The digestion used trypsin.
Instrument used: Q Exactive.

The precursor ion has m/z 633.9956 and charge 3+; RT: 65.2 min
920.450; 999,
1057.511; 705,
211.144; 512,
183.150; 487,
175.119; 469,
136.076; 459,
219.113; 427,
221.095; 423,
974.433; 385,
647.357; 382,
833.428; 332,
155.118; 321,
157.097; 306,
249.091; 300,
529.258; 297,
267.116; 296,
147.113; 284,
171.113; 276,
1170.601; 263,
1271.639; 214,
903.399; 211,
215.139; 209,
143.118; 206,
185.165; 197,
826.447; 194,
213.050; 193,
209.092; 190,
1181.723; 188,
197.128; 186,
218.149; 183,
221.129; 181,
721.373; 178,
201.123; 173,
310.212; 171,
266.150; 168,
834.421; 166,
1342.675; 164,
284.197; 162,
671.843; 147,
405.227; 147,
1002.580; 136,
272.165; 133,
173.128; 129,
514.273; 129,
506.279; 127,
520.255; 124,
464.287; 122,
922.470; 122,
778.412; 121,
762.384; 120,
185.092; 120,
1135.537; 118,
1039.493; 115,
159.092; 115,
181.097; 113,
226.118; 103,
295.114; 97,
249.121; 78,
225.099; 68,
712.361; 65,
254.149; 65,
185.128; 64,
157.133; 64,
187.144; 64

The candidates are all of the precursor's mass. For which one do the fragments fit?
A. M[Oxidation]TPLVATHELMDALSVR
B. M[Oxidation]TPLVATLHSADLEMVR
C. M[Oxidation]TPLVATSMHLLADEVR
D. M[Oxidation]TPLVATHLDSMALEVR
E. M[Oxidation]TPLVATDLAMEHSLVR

B, peptide M[Oxidation]TPLVATLHSADLEMVR.

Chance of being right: 99%
Labelled peaks: 920.450 [y8]; 1057.511 [y9]; 175.119 [y1]; 221.095 [a2]; 647.357 [y5]; 833.428 [y7]; 249.091 [b2]; 529.258 [y9^2+]; 1170.601 [y10]; 1271.639 [y11]; 826.447 [y15^2+]; 721.373 [y13^2+]; 310.212 [internal-PLV]; 1342.675 [y12]; 284.197 [internal-LVA]; 671.843 [y12^2+]; 405.227 [y3]; 520.255 [y9-H2O^2+]; 762.384 [y6]; 185.092 [b2-CH4SO]; 1039.493 [y9-H2O]; 712.361 [b7-H2O]